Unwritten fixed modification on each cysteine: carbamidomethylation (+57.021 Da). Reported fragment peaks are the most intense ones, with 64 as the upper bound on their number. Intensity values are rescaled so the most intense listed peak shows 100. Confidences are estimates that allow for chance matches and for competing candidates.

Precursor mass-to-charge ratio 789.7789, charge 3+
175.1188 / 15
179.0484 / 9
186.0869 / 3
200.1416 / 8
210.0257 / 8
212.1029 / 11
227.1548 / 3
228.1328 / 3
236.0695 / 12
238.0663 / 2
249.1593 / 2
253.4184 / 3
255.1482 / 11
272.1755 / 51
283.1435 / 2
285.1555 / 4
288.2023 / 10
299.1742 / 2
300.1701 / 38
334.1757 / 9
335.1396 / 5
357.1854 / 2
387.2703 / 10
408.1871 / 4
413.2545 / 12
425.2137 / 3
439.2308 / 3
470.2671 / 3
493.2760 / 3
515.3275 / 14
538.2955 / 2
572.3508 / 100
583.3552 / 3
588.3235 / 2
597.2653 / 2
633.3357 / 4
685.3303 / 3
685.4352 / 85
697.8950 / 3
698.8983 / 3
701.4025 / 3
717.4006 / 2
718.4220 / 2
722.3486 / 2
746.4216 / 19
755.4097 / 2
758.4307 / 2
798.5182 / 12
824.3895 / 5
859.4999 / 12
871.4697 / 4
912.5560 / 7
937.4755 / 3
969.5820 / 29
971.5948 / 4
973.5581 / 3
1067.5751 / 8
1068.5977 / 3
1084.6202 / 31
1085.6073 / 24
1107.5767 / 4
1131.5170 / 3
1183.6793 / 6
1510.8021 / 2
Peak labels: 175.12 is y1, 288.20 is y2, 387.27 is y3, 515.33 is y4, 572.35 is y5, 685.44 is y6, 798.52 is y7, 912.56 is y8, 969.58 is y9, 1183.68 is y11, 697.90 is y13++, 300.17 is b2, 413.25 is b3, 633.34 is b5, 746.42 is b6, 859.50 is b7, 1067.58 is y10-NH3, 717.40 is y14-H2O++, 272.18 is a2, 186.09 is int GQ, 212.10 is int PN, 228.13 is int NL, 285.16 is int GNL, 334.18 is int LYG, 597.27 is int PNVDGN
Top candidate: WILYGLLGGPNVDGNLLGQVLR
Confidence: 0.99
PTMs: none
Molecular formula: C110H175N29O29
Theoretical neutral mass: 2366.3111 Da
Error: +1.6 ppm
Share of listed intensity explained: 71%
From protein: Enoyl reductase (ER) domain-containing protein (NEMVEDRAFT_v1g220205, A7T010)
Position in protein: 234-255
Organism: Nematostella vectensis

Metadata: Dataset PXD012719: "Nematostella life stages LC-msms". Sample origin: Nematostella vectensis. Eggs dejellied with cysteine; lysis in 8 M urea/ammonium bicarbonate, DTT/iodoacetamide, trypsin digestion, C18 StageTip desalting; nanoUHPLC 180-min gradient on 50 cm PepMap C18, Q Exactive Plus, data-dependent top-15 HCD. The protease here was trypsin. The software merged each recognised isotope cluster into one peak at charge 1.